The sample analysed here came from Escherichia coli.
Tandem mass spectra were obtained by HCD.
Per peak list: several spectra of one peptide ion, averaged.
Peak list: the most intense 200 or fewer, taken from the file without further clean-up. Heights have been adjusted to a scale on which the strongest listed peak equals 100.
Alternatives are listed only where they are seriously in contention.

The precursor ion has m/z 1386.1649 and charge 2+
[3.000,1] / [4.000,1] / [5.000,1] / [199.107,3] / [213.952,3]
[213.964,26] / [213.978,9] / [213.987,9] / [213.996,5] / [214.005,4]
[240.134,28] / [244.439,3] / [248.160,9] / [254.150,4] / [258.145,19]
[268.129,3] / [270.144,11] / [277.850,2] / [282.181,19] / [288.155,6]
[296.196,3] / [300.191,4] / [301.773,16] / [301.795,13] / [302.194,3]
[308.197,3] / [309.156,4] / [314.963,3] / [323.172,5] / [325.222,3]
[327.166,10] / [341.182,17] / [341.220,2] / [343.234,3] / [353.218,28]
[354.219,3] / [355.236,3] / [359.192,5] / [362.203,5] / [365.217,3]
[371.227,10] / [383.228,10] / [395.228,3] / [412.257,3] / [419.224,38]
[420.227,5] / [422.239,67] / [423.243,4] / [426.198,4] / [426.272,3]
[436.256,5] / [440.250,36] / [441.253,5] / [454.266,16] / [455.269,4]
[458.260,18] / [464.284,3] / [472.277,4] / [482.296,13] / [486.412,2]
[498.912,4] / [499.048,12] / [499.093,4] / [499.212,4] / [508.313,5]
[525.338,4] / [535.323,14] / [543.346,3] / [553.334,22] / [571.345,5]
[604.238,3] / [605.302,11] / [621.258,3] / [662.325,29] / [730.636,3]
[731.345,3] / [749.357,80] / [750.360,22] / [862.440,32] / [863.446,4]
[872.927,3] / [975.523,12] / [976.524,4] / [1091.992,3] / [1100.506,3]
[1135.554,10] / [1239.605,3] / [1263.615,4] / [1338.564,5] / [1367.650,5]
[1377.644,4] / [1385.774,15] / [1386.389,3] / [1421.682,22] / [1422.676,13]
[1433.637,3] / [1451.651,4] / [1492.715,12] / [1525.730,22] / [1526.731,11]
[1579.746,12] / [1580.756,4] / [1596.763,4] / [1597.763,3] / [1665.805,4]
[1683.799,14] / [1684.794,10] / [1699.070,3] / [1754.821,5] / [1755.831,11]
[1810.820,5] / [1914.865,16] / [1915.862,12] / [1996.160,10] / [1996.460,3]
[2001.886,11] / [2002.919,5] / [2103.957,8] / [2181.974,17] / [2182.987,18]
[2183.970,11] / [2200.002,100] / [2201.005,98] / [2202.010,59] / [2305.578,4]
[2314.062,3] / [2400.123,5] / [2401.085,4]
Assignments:
y2	248.160
y3	362.203
y4	419.224
y5	605.302
y6	662.325
y7	749.357
y8	862.440
y9	975.523
y10	1135.554
y11	1263.615
y13	1421.682
y14	1492.715
y15	1579.746
y21	2314.062
y22	2401.085
b3	258.145
b4	371.227
b5	458.260
b6	571.345
y7-H2O	731.345
y20-H2O^2+	1091.992
b3-H2O	240.134
b4-H2O	353.218
b5-H2O	440.250
b6-H2O	553.334
a4	343.234
a6	543.346
p-NH3^2+	1377.644
internal PT	199.107
internal SIS-H2O	270.144
internal SIS	288.155
internal ASIS	359.192
b4-H2O M+1	354.219
y4 M+1	420.227
b5-H2O M+1	441.253
y7 M+1	750.360
y8 M+1	863.446
y9 M+1	976.524
y13 M+1	1422.676
y15 M+1	1580.756
Possible sequences: {"VASISLPTSC(hex)ASAGTQC(cam)LISGWGNTK": 0.99}
PTMs: a hexose on C10 and carbamidomethylation on C17; Calculated mass: 2770.3153 Da